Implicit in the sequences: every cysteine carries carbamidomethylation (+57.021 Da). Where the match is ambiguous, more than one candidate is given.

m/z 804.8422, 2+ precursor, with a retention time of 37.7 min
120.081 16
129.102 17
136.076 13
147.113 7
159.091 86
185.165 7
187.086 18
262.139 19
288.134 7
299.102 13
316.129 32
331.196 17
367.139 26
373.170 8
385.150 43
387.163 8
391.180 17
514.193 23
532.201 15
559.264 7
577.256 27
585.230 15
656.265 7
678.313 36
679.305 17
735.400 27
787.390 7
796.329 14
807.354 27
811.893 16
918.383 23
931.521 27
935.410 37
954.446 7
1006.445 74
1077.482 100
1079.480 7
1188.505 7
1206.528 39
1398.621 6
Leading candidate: ESWEAAQETWEDK
How sure: 99%
Close rivals: none found
Mods: none; Error: -2.6 ppm; From protein: Ecto-ADP-ribosyltransferase 5 (ART5, Q96L15); Neutral mass: 1607.670 Da; Residues whose order the peaks leave open: E1-W3
Marked peaks: 129.10 is y(1)-H2O | 147.11 is y(1) | 159.09 is imm. W | 262.14 is y(2) | 288.13 is TW internal | 316.13 is WE internal | 373.17 is y(3)-H2O | 385.15 is b(3)-H2O | 387.16 is WEA internal | 391.18 is y(3) | 514.19 is b(4)-H2O | 532.20 is b(4) | 577.26 is y(4) | 585.23 is b(5)-H2O | 656.27 is b(6)-H2O | 678.31 is y(5) | 796.33 is prec-NH3²⁺ | 807.35 is y(6) | 918.38 is y(7)-NH3 | 935.41 is y(7) | 1006.45 is y(8) | 1077.48 is y(9) | 1188.51 is y(10)-H2O | 1206.53 is y(10)

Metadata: The sample analysed here came from Homo sapiens. Protease used: trypsin. MS2 fragmentation method: HCD.